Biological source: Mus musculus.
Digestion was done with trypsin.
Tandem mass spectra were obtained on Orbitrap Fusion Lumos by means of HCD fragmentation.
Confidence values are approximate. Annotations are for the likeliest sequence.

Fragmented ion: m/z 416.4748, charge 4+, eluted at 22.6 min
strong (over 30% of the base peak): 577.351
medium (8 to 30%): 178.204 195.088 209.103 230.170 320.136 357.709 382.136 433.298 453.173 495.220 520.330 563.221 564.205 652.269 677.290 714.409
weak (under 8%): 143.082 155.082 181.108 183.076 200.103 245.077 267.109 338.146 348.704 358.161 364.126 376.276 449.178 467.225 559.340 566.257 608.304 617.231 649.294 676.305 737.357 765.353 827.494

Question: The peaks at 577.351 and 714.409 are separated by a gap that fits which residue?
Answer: That is a gap of 137.058, so it matches histidine (H) (residue mass 137.059).

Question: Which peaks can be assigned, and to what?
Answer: 376.28 [y1 +K[+229.1629]] | 433.30 [y2 +G] | 520.33 [y3 +S] | 577.35 [y4 +G] | 714.41 [y5 +H] | 357.71 [y5++] | 827.49 [y6 +I] | 143.08 [b2 +AA] | 559.34 [y4-H2O] | 348.70 [y5-H2O++] | 181.11 [internal AH-CO] | 195.09 [internal HG] | 200.10 [internal AQ] | 209.10 [internal AH] | 245.08 [internal ED] | 267.11 [internal HE] | 320.14 [internal AHE-H2O] | 338.15 [internal AHE] | 358.16 [internal EDI] | 364.13 [internal HED-H2O] | 382.14 [internal HED] | 453.17 [internal AHED] | 495.22 [internal HEDI] | 230.17 [tag ion]

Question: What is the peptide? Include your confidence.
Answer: AAQAHEDIIHGSGK[+229.1629] (confident, 99%)

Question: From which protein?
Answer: Quinone oxidoreductase (Cryz, P47199), residues 310 to 323.